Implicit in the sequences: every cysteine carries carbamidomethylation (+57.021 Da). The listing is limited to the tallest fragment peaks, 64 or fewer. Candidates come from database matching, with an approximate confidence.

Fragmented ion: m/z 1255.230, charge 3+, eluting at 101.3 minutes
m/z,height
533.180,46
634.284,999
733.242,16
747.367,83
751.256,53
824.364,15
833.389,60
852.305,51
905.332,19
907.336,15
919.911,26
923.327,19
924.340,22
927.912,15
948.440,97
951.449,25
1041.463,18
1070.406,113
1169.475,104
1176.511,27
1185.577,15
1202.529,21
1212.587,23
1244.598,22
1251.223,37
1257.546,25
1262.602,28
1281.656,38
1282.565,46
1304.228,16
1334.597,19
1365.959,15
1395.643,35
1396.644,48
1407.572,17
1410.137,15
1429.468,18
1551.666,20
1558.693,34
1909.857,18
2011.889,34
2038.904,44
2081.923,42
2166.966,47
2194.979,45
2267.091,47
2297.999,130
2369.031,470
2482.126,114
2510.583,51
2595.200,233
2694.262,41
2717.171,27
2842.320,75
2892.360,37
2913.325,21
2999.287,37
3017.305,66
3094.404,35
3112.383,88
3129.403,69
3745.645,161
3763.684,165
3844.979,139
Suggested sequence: GSDSDASMTAFVLIAMQEASSLCEQSVNSLPGSMDK - confident
PTMs: only the fixed ones | Molecular formula: C154H251N41O60S4 | Theoretical neutral mass: 3762.6733 Da | Explained intensity: 75% | Bond coverage: 19 of 35 | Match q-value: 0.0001 | Source protein: Complement C3 (LOC115177199, A0A674DTC4) | Measured neutral mass: 3762.668 Da
Peak labels:
* 533.18 = b_6
* 634.28 = y_6
* 733.24 = b_8-H2O
* 747.37 = y_7
* 751.26 = b_8
* 824.36 = y_15-NH3 2+
* 852.31 = b_9
* 905.33 = b_10-H2O
* 919.91 = y_17 2+
* 923.33 = b_10
* 948.44 = y_9
* 1070.41 = b_11
* 1169.48 = b_12
* 1176.51 = y_22-NH3 2+
* 1244.60 = y_12-H2O
* 1262.60 = y_12
* 1282.57 = b_13
* 1395.64 = b_14
* 1396.64 = b_14 isotope
* 1551.67 = y_14
* 1909.86 = y_18
* 2038.90 = y_19
* 2081.92 = b_21-H2O
* 2166.97 = y_20
* 2194.98 = b_22-H2O
* 2298.00 = y_21
* 2369.03 = y_22
* 2482.13 = y_23
* 2595.20 = y_24
* 2694.26 = y_25
* 2717.17 = b_26
* 2999.29 = b_29-H2O
* 3017.31 = b_29
* 3112.38 = b_30-H2O
* 3763.68 = precursor

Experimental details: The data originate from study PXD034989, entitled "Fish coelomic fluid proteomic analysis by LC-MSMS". Digestion: trypsin. The instrument used was timsTOF Pro.